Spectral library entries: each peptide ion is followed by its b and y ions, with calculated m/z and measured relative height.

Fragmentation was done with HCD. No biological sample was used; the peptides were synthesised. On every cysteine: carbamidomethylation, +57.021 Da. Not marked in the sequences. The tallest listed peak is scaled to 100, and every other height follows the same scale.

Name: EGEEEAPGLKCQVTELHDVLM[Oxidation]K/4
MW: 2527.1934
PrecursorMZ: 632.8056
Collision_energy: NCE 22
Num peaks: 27
147.1128 1 y(1)
187.0713 2 b(2)
316.1139 2 b(3)
379.6969 1 y(6)++
407.2323 1 y(3)
436.2390 2 y(7)++
445.1565 1 b(4)
496.9110 1 y(12)+++
500.7602 1 y(8)++
539.6093 5 y(13)+++
551.2841 4 y(9)++
574.1991 1 b(5)
577.3040 2 y(14)+++
596.3112 7 y(15)+++
600.8183 3 y(10)++
628.6621 100 y(16)+++
645.2362 1 b(6)
652.3411 68 y(17)+++
664.8476 1 y(11)++
695.3553 30 y(18)+++
714.3272 1 b(13)++
738.3696 16 y(19)+++
744.8629 2 y(12)++
758.3865 1 y(6)
781.3837 3 y(20)+++
800.3909 3 y(21)+++
942.4895 1 y(16)++

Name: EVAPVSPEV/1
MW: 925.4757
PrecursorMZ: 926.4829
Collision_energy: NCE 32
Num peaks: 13
229.1183 19 b(2)
247.1288 6 y(2)
300.1554 9 b(3)
344.1816 100 y(3)
397.2082 6 b(4)
431.2137 56 y(4)
496.2766 5 b(5)
530.2820 1 y(5)
583.3086 8 b(6)
627.3348 46 y(6)
680.3614 2 b(7)
698.3719 13 y(7)
809.4039 1 b(8)

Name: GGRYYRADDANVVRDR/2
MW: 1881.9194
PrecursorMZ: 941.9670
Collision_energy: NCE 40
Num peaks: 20
115.0502 2 b(2)
175.1190 100 y(1)
271.1513 22 b(3)
290.1459 16 y(2)
434.2146 5 b(4)
470.2252 7 b(8)++
527.7387 15 b(9)++
597.2780 5 b(5)
620.2787 7 b(11)++
669.8129 4 b(12)++
719.3471 7 b(13)++
753.3791 11 b(6)
797.3976 23 b(14)++
824.4162 12 b(7)
829.4639 11 y(7)
854.9111 34 b(15)++
939.4431 43 b(8)
944.4908 9 y(8)
1054.4701 16 b(9)
1437.6870 4 b(13)

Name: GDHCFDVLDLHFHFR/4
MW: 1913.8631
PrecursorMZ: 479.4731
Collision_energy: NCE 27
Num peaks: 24
175.1190 6 y(1)
309.1105 1 b(5)++
310.1146 2 b(3)
322.1874 5 y(2)
324.4997 2 y(7)+++
362.1944 10 y(8)+++
366.6239 16 b(6)++
372.1904 21 y(5)++
395.2172 2 y(9)+++
416.1581 5 b(7)++
428.7325 28 y(6)++
459.2463 10 y(3)
470.1452 4 b(4)
486.2459 72 y(7)++
542.7880 100 y(8)++
592.3222 28 y(9)++
606.3147 16 y(4)
617.2137 6 b(5)
649.8356 9 y(10)++
732.2406 33 b(6)
743.3736 6 y(5)
831.3090 15 b(7)
856.4576 2 y(6)
971.4846 3 y(7)

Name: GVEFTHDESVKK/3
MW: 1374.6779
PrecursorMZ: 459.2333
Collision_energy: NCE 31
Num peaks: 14
147.1128 28 y(1)
157.0972 36 b(2)
275.2078 12 y(2)
286.1397 5 b(3)
374.2762 3 y(3)
421.7220 23 y(7)++
461.3082 6 y(4)
472.2458 29 y(8)++
545.7800 41 y(9)++
590.3508 8 y(5)
610.3013 100 y(10)++
705.3777 16 y(6)
842.4366 11 y(7)
943.4843 11 y(8)

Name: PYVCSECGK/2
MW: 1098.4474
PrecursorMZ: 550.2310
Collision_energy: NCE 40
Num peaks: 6
147.1128 94 y(1)
204.1343 51 y(2)
261.1234 55 b(2)
364.1649 100 y(3)
580.2396 13 y(5)
740.2702 21 y(6)

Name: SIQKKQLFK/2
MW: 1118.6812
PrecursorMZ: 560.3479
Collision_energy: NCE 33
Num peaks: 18
147.1128 99 y(1)
201.1234 53 b(2)
294.1812 80 y(2)
329.1819 25 b(3)
396.2605 4 y(6)++
407.2653 26 y(3)
457.2769 7 b(4)
460.2898 25 y(7)++
487.2951 6 b(8)++
516.8318 21 y(8)++
535.3239 39 y(4)
585.3719 9 b(5)
663.4188 89 y(5)
713.4304 24 b(6)
791.5138 100 y(6)
826.5145 23 b(7)
919.5724 85 y(7)
973.5829 20 b(8)

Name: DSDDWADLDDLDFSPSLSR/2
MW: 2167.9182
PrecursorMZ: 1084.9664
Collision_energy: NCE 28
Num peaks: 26
175.1190 9 y(1)
203.0663 4 b(2)
262.1510 17 y(2)
318.0932 8 b(3)
375.2350 3 y(3)
433.1201 33 b(4)
462.2671 3 y(4)
559.3198 100 y(5)
619.1995 36 b(5)
646.3519 75 y(6)
690.2366 35 b(6)
793.4203 43 y(7)
805.2635 24 b(7)
868.9099 9 y(15)++
908.4472 60 y(8)
918.3476 26 b(8)
1021.5313 26 y(9)
1033.3745 4 b(9)
1136.5582 42 y(10)
1148.4015 7 b(10)
1251.5852 78 y(11)
1261.4855 8 b(11)
1364.6692 36 y(12)
1376.5125 3 b(12)
1479.6962 47 y(13)
1550.7333 33 y(14)

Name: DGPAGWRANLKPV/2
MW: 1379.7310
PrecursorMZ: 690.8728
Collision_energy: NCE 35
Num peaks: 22
118.0863 1 y(1)
173.0557 1 b(2)
215.1390 100 y(2)
270.1085 6 b(3)
341.1456 1 b(4)
343.2340 3 y(3)
398.1670 2 b(5)
463.2174 1 b(9)++
519.7594 1 b(10)++
584.2463 1 b(6)
604.8486 1 y(11)++
632.3333 4 b(12)++
633.3593 1 y(12)++
740.3475 2 b(7)
797.4992 1 y(7)
811.3846 2 b(8)
925.4275 7 b(9)
983.5785 1 y(8)
1038.5116 10 b(10)
1040.6000 2 y(9)
1111.6371 1 y(10)
1166.6066 31 b(11)

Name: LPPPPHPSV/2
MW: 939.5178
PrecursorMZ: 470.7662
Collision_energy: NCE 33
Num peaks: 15
118.0863 1 y(1)
205.1183 3 y(2)
211.1441 27 b(2)
302.1711 38 y(3)
308.1969 2 b(3)
317.1714 4 y(6)++
365.6978 23 y(7)++
412.2267 1 b(8)++
414.2242 38 y(8)++
439.2299 6 y(4)
536.2827 17 y(5)
633.3355 69 y(6)
639.3613 2 b(6)
730.3882 100 y(7)
827.4410 6 y(8)

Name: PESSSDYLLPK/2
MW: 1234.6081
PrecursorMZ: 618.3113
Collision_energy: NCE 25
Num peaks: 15
147.1128 10 y(1)
227.1026 76 b(2)
244.1656 100 y(2)
314.1347 16 b(3)
357.2496 15 y(3)
401.1667 3 b(4)
505.2637 3 y(9)++
603.2256 9 b(6)
633.3970 8 y(5)
835.4560 13 y(7)
879.3730 17 b(8)
922.4880 14 y(8)
992.4571 21 b(9)
1009.5201 82 y(9)
1138.5626 27 y(10)

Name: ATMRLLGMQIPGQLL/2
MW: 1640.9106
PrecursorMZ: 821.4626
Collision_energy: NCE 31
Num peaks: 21
132.1019 5 y(1)
173.0921 2 b(2)
245.1860 11 y(2)
373.2445 2 y(3)
430.2660 1 y(4)
460.2337 3 b(4)
501.7648 5 b(9)++
527.3188 85 y(5)
558.3068 4 b(10)++
573.3177 2 b(5)
635.3439 2 b(12)++
640.4028 6 y(6)
686.4018 12 b(6)
699.3732 3 b(13)++
743.4233 4 b(7)
755.9153 5 b(14)++
874.4637 8 b(8)
1002.5223 30 b(9)
1115.6063 100 b(10)
1269.6807 4 b(12)
1397.7391 9 b(13)

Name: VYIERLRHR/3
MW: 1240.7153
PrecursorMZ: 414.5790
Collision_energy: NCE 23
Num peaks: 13
175.1190 63 y(1)
263.1390 17 b(2)
291.1852 4 y(4)++
312.1779 4 y(2)
369.2357 32 y(5)++
376.2231 5 b(3)
433.7570 8 y(6)++
465.7796 20 b(7)++
490.2990 67 y(7)++
505.2657 4 b(4)
534.3091 100 b(8)++
571.8307 79 y(8)++
930.5519 8 b(7)

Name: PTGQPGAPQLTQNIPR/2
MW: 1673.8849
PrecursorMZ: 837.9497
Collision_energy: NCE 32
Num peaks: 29
175.1190 4 y(1)
199.1077 22 b(2)
256.1292 13 b(3)
272.1717 20 y(2)
384.1878 57 b(4)
385.2558 3 y(3)
481.2405 5 b(5)
499.2987 4 y(4)
533.8038 19 y(9)++
538.2620 3 b(6)
569.3224 3 y(10)++
609.2991 16 b(7)
627.3573 5 y(5)
646.3595 32 y(12)++
706.3519 1 b(8)
710.3888 1 y(13)++
728.4050 11 y(6)
834.4105 1 b(9)
841.4890 8 y(7)
947.4945 1 b(10)
969.5476 3 y(8)
1066.6003 71 y(9)
1137.6375 6 y(10)
1194.6589 10 y(11)
1291.7117 100 y(12)
1403.7278 2 b(14)
1419.7703 1 y(13)
1476.7917 5 y(14)
1577.8395 2 y(15)